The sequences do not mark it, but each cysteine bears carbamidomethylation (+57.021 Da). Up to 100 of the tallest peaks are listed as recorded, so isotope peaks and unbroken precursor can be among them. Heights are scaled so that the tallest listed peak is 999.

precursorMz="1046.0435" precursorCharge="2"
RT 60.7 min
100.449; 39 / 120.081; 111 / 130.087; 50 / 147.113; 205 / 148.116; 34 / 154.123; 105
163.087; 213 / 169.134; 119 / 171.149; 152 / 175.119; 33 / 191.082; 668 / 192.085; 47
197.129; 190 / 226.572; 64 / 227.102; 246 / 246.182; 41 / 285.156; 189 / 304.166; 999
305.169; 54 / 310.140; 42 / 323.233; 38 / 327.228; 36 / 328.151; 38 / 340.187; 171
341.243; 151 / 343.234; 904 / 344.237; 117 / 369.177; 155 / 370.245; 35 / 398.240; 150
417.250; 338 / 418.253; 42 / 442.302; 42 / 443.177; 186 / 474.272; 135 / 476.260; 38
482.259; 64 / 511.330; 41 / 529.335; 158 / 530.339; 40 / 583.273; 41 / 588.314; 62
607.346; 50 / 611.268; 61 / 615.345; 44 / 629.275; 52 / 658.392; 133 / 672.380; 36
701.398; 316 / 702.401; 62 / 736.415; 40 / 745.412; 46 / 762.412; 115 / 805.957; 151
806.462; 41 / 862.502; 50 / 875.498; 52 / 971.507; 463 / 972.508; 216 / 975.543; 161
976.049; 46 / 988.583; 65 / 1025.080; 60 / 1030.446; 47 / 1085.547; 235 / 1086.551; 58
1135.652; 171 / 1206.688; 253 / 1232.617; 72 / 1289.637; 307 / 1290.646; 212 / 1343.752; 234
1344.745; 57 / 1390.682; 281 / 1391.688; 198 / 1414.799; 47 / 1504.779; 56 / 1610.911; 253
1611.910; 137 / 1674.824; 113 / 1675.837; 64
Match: (+43.01)-FLLGNLTGFNPETDSVPVK, probability 90%
Modified residues: carbamylation on the N-terminus; Elemental formula: C95H147N23O30; Calculated mass: 2090.0684 Da; Mass error: +1.9 ppm; Bonds covered: 16 of 18; Protein: Isoleucine--tRNA ligase, mitochondrial (Iars2, Q8BIJ6); Protein's organism: Mus musculus; Measured neutral mass: 2090.072 Da
Fragment assignments:
m/z 120.081: immonium F
m/z 130.087: y1-NH3
m/z 147.113: y1
m/z 148.116: y1 13C
m/z 163.087: a1
m/z 169.134: internal-VP-CO
m/z 191.082: b1
m/z 192.085: b1 13C
m/z 197.129: internal-VP
m/z 227.102: internal-PE
m/z 246.182: y2
m/z 285.156: internal-LGN
m/z 304.166: b2
m/z 305.169: b2 13C
m/z 310.140: internal-PET-H2O
m/z 328.151: internal-PET
m/z 343.234: y3
m/z 344.237: y3 13C
m/z 398.240: internal-LLGN
m/z 417.250: b3
m/z 418.253: b3 13C
m/z 442.302: y4
m/z 443.177: internal-PETD
m/z 474.272: b4
m/z 511.330: y5-H2O
m/z 529.335: y5
m/z 530.339: y5 13C
m/z 588.314: b5
m/z 629.275: internal-PETDSV
m/z 701.398: b6
m/z 702.401: b6 13C
m/z 745.412: y7
m/z 971.507: y9
m/z 972.508: y9 13C
m/z 1085.547: y10
m/z 1086.551: y10 13C
m/z 1232.617: y11
m/z 1289.637: y12
m/z 1290.646: y12 13C
m/z 1390.682: y13
m/z 1391.688: y13 13C
m/z 1674.824: y16
m/z 1675.837: y16 13C

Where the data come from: Source organism: Mus musculus. Sample details: strain: NIH3T3; material: cell lysate; extract: biotinylated 20(S)-hydroxycholesterol probe pulldown. The protease used was trypsin. Dissociation method: HCD.